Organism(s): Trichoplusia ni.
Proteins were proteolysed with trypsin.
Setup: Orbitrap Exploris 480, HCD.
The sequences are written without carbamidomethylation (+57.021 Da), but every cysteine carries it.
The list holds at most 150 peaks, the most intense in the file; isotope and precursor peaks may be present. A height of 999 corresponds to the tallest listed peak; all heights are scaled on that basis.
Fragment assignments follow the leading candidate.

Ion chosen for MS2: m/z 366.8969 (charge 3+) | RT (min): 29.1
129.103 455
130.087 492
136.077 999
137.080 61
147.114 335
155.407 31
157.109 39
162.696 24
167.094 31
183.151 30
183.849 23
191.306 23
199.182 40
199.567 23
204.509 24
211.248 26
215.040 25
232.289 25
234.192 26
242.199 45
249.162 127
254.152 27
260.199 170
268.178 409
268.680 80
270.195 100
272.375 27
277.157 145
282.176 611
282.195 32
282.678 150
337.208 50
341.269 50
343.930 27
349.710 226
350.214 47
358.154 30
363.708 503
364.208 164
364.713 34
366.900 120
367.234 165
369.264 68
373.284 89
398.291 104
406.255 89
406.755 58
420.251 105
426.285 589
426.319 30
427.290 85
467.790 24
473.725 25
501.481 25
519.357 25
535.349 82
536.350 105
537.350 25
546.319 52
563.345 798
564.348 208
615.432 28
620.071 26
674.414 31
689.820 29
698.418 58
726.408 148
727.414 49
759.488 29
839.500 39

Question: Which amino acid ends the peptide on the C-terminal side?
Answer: Lysine (K).

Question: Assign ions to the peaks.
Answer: 147.114 is y1, 260.199 is y2, 373.284 is y3, 536.350 is y4, 337.208 is y5²⁺, 270.195 is b2, 369.264 is b3, 426.285 is b4, 563.345 is b5, 282.176 is b5²⁺, 726.408 is b6, 363.708 is b6²⁺, 839.500 is b7, 420.251 is b7²⁺, 129.103 is y1-H2O, 130.087 is y1-NH3, 546.319 is b5-NH3, 467.790 is b8-H2O²⁺, 242.199 is a2, 341.269 is a3, 398.291 is a4, 535.349 is a5, 698.418 is a6, 366.900 is precursor³⁺, 249.162 is int(YL-CO), 277.157 is int(YL), 358.154 is int(GHY), 136.077 is immonium Y, 137.080 is immonium Y M+1, 282.678 is b5²⁺ M+1, 364.208 is b6²⁺ M+1, 364.713 is b6²⁺ M+2, 367.234 is precursor³⁺ M+1, 427.290 is b4 M+1, 537.350 is y4 M+1, 564.348 is b5 M+1, 727.414 is b6 M+1

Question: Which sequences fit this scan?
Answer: RLVGHYLLK
Estimated confidence: 0.99

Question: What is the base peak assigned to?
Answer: The ion at m/z 136.077 is immonium Y, corresponding to the immonium ion of tyrosine.

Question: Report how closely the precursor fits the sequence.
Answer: The m/z should be 366.8976 in theory, so the error is -1.9 ppm.

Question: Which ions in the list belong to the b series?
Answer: b2, b3, b4, b5, b6 and b7.